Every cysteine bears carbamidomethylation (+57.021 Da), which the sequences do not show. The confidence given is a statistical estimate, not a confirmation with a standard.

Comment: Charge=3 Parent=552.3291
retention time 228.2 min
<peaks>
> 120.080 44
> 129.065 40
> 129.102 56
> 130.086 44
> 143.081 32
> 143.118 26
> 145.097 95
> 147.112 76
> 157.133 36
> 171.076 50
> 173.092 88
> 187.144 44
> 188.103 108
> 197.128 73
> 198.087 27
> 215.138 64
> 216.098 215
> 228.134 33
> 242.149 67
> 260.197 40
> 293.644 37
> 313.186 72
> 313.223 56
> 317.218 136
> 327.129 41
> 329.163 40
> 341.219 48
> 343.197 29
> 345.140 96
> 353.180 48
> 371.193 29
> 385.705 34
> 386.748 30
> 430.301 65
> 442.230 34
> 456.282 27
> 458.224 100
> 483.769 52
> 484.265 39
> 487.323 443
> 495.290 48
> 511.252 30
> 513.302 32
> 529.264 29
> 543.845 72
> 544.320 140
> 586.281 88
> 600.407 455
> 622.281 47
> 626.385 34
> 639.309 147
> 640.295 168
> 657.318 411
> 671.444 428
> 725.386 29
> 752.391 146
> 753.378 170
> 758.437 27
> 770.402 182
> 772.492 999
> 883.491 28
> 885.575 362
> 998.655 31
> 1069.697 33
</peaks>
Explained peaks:
772.492 → y8
600.407 → y6
487.323 → y5
671.444 → y7
657.318 → b6
885.575 → y9
216.098 → b2
770.402 → b7
753.378 → b7-NH3
640.295 → b6-NH3
639.309 → b6-H2O
752.391 → b7-H2O
317.218 → y3
188.103 → a2
458.224 → b4
345.140 → b3
145.097 → internal TA-CO
586.281 → b5
173.092 → internal TA
147.112 → y1
197.128 → internal IT-H2O
313.186 → internal IQA
242.149 → internal IQ
430.301 → y4
215.138 → internal IT
129.102 → y1-H2O
341.219 → internal LGLG
353.180 → internal EIQ-H2O
187.144 → internal IT-CO
130.086 → y1-NH3
327.129 → b3-H2O
260.197 → y2
442.230 → internal EIQA
228.134 → internal GLG
1069.697 → y11
998.655 → y10
386.748 → y8++
343.197 → internal TALG
371.193 → internal EIQ
883.491 → b8
198.087 → b2-H2O
Proposed sequence: NTEIQALITALGLGIK
Probability correct: 99%
PTMs: none; Formula: C74H131N19O23; Monoisotopic mass: 1653.9665 Da; Precursor mass error: -0.6 ppm; Intensity explained: 85%; Bonds covered: 14 of 15; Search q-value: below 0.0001; Order not fixed by the main ion series: N1-T2

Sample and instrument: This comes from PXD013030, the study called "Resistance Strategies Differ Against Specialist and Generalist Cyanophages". Sample conditions: organism: Synechococcus; treatment: uninfected. Protein digestion was performed with trypsin. MS/MS on Q Exactive, fragmentation by HCD.